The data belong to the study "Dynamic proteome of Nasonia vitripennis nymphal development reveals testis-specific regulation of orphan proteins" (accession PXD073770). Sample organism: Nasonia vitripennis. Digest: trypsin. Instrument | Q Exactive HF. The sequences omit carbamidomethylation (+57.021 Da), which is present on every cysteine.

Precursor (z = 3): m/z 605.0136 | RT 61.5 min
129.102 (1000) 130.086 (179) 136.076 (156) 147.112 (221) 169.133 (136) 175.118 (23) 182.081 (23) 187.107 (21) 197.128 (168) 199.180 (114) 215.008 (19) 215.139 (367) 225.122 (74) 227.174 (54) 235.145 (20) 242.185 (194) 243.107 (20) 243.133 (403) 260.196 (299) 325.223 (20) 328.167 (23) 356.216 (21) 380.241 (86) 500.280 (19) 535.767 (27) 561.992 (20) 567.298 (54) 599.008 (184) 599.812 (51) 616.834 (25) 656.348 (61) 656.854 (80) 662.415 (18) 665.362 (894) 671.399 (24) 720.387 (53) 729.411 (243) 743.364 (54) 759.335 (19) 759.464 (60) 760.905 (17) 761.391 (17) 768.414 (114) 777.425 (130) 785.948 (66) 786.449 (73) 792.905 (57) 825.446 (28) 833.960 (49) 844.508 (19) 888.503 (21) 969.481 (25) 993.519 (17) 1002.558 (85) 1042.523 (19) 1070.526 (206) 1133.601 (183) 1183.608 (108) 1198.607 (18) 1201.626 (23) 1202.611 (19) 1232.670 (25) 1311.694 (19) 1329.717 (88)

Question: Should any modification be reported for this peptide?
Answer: No, nothing to report.

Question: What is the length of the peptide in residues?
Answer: The peptide has 15 residues.

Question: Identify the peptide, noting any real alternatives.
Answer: ELIKPVMNELRTELK [near certain, 99%]

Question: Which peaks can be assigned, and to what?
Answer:
  147.112 y1
  260.196 y2
  759.464 y6
  380.241 y6++
  888.503 y7
  1002.558 y8
  1133.601 y9
  567.298 y9++
  1232.670 y10
  616.834 y10++
  1329.717 y11
  665.362 y11++
  729.411 y12++
  785.948 y13++
  243.133 b2
  356.216 b3
  777.425 b13++
  833.960 b14++
  129.102 y1-H2O
  130.086 y1-NH3
  242.185 y2-H2O
  1311.694 y11-H2O
  656.348 y11-H2O++
  656.854 y11-NH3++
  225.122 b2-H2O
  662.415 b6-H2O
  768.414 b13-H2O++
  825.446 b14-NH3++
  215.139 a2
  599.008 parent-H2O+++
  169.133 internal-PV-CO
  197.128 internal-PV
  199.180 internal-LI-CO
  227.174 internal-LI
  325.223 internal-KPV
  328.167 internal-PVM
  500.280 internal-ELRT
  786.449 y13++ isotope

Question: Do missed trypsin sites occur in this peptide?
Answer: 1 missed, following R11.

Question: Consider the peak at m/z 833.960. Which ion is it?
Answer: The ion b14++ gives the peak at m/z 833.960; it corresponds to the first 14 residues (ELIKPVMNELRTEL), charge 2+.